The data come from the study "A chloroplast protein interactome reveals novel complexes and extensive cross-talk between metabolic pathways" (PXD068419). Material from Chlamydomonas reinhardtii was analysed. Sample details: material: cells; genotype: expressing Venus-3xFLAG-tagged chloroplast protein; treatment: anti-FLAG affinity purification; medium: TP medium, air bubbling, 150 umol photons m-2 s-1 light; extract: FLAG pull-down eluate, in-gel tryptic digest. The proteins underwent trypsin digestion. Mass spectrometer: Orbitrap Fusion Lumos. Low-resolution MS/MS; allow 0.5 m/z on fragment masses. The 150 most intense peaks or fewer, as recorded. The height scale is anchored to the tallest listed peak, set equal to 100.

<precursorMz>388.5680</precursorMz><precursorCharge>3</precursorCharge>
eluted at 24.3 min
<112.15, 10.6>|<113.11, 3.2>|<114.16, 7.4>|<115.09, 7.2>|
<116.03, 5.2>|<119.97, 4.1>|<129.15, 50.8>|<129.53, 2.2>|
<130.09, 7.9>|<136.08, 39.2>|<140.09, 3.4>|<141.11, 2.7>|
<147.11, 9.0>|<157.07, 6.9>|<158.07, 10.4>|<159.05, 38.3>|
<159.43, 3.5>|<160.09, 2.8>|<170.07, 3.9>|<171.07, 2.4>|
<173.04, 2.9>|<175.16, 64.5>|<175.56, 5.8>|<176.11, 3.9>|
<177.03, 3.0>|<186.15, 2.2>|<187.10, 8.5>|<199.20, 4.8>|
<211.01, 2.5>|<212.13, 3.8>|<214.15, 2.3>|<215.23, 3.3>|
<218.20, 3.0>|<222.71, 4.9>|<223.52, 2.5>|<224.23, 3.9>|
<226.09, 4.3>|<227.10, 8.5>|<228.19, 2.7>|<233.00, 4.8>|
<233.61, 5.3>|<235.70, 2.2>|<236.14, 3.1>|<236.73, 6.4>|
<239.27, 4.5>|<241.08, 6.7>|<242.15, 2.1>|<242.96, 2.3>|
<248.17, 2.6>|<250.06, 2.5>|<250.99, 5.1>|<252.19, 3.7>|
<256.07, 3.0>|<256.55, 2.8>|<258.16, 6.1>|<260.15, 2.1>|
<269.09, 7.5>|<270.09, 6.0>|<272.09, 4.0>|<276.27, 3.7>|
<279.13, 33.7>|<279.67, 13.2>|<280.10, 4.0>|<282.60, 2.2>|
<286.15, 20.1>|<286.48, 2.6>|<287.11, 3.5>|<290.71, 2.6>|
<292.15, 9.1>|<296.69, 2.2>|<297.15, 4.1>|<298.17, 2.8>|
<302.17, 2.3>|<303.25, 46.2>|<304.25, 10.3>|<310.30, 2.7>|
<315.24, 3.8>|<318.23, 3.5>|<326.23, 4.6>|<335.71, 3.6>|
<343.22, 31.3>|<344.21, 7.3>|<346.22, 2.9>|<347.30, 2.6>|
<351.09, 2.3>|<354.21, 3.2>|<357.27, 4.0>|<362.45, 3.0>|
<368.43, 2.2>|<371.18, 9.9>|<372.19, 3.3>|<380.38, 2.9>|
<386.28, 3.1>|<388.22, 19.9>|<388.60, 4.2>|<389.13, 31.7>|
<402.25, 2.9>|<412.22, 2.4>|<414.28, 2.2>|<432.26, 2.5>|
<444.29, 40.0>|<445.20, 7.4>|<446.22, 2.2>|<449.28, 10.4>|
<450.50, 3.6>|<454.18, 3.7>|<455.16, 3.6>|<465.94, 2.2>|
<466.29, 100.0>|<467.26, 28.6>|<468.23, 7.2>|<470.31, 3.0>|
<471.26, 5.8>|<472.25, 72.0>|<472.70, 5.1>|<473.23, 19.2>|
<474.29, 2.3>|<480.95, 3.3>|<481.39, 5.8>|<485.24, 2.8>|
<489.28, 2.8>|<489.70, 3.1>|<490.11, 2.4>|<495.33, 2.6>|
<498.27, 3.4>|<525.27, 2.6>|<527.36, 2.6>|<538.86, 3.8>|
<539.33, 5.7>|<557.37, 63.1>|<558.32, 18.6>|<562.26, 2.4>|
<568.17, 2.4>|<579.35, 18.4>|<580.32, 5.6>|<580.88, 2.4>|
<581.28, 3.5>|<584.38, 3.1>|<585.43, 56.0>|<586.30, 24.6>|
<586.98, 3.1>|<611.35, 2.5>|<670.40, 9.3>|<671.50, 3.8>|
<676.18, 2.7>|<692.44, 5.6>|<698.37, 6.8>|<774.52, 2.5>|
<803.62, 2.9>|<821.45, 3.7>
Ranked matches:
#1 SVRELIYKR [very high]
Chemical formula: C52H90N16O14
Mass error: -0.1 ppm
Matched intensity: 43%
Bond coverage: 7 of 8
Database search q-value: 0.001
Species: Chlamydomonas reinhardtii
Annotated peaks: 136.08 immonium Y | 158.07 y1-NH3+ | 159.05 a2+ | 175.16 y1+ | 187.10 b2+ | 286.15 y2-NH3+ | 303.25 y2+ | 343.22 b3+ | 449.28 y3-NH3+ | 466.29 y3+ | 467.26 y3+ isotope | 472.25 b4+ | 579.35 y4+ | 580.32 y4+ isotope | 585.43 b5+ | 586.30 b5+ isotope | 692.44 y5+ | 821.45 y6+